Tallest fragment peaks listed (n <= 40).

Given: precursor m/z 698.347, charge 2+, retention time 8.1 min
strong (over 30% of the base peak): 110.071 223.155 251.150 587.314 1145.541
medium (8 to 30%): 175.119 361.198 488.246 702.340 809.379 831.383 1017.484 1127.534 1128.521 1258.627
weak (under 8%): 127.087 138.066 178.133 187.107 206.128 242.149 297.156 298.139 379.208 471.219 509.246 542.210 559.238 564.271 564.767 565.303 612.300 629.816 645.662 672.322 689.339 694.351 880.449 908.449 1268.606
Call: HIQK(+58.01)EDVPSER
Confidence in the match: 0.75
Neutral mass: 1394.679 Da
Annotation: 223.16 a2 | 1145.54 y9 | 251.15 b2 | 110.07 immonium H | 587.31 y5 | 1017.48 y8 | 1128.52 y9-NH3 | 361.20 b3-H2O | 1258.63 y10 | 488.25 y4 | 831.38 y7 | 1127.53 y9-H2O | 175.12 y1 | 809.38 b6 | 702.34 y6 | 908.45 b7 | 379.21 b3 | 471.22 y4-NH3 | 629.82 y10²⁺ | 689.34 precursor-H2O²⁺ | 564.77 y9-NH3²⁺ | 564.27 y9-H2O²⁺ | 242.15 int. IQ | 694.35 b5 | 565.30 b4 | 559.24 int. QK(+58.01)ED | 509.25 y8²⁺ | 880.45 a7

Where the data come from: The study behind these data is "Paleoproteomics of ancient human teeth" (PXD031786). Sample source (organism): Homo sapiens. Sample details: material: ancient tooth. Proteins were digested with trypsin. MS/MS acquired on Orbitrap Exploris 480.